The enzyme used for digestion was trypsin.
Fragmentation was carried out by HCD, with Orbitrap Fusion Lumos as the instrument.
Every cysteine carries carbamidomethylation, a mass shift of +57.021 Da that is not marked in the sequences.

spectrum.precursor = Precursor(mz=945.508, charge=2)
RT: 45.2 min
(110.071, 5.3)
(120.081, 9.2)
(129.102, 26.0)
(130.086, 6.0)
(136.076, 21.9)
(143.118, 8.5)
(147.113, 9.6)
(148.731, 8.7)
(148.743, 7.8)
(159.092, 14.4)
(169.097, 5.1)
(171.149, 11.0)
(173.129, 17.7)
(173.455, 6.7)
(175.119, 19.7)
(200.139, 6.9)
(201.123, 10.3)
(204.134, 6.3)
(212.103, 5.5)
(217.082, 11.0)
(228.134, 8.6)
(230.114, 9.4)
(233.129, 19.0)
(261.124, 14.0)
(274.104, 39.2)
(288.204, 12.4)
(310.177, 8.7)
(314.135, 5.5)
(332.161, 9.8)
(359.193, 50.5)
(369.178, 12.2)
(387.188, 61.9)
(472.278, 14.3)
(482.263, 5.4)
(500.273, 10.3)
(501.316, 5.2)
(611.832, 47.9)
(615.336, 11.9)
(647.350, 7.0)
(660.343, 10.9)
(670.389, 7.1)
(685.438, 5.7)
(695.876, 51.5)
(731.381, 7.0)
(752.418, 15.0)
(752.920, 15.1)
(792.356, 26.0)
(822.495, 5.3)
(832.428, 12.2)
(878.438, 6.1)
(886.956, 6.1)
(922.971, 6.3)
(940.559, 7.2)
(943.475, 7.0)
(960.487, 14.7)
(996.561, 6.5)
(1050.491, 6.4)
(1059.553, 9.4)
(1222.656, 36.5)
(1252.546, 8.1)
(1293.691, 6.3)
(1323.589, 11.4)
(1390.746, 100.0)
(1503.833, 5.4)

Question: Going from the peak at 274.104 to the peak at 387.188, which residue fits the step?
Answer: The difference is 113.084, which corresponds to leucine or isoleucine (L/I), residue mass 113.084.

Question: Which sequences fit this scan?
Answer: SEGIIPAPESSHAIAAAIR
Reliability: very high

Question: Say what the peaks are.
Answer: {"y14": 1390.75, "b4": 387.19, "y14(2+)": 695.88, "a4": 359.19, "y12(2+)": 611.83, "b3": 274.10, "y12": 1222.66, "y1": 175.12, "y15(2+) isotope": 752.92, "y15(2+)": 752.42, "a5": 472.28, "y2": 288.20, "b4-18": 369.18, "b2": 217.08, "b5": 500.27, "y13(2+)": 647.35, "y10": 996.56, "y13": 1293.69, "y7": 685.44, "int(PES)": 314.14, "b5-18": 482.26, "y15": 1503.83, "y8": 822.50, "imm H": 110.07, "y5": 501.32, "int(PA)": 169.10}

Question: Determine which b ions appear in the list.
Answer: b2, b3, b4 and b5.

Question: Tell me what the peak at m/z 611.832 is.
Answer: m/z 611.832 is assigned as y12(2+), that is, the last 12 residues (PESSHAIAAAIR), charge 2+.